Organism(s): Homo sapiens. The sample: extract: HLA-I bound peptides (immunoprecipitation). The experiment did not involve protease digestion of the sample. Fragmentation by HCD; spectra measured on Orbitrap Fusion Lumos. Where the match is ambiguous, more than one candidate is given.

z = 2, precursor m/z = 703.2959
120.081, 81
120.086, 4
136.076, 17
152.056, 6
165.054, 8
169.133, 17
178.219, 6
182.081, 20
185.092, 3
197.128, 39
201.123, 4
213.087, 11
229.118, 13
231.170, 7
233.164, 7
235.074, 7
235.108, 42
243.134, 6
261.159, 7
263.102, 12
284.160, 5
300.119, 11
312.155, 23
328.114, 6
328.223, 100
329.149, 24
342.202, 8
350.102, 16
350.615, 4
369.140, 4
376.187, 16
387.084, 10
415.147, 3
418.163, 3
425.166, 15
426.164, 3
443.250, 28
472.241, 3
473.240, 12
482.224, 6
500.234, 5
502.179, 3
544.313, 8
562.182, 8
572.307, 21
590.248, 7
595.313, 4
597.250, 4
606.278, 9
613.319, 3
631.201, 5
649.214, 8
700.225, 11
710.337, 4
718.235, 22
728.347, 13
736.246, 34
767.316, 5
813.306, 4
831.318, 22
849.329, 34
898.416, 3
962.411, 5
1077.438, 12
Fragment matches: 182.081: y1, 329.149: y2, 235.074: b2, 350.102: b3, 562.182: b5, 649.214: b6, 736.246: b7, 849.329: b8, 962.411: b9, 1077.438: b10, 426.164: y3-H2O, 631.201: b6-H2O, 718.235: b7-H2O, 831.318: b8-H2O, 898.416: b9-CH4SO, 300.119: internal SDP, 328.114: internal DPD, 342.202: internal IID, 376.187: internal IDF, 415.147: internal SDPD, 500.234: internal PDSSI, 613.319: internal PDSSII, 120.081: Imm-F, 136.076: Imm-Y
Assignment: M(+15.99)SDPDSSIIDFY
Conf.: very high
Other contenders: nothing close
Calculated monoisotopic mass: 1404.5755 Da; Precursor error: +1.2 ppm; Explained intensity: 43%; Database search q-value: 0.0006; From protein: 5'-3' exoribonuclease 2 (XRN2, Q9H0D6); Position in protein: 618-629; Order not fixed by the main ion series: M1-S2, P4-D5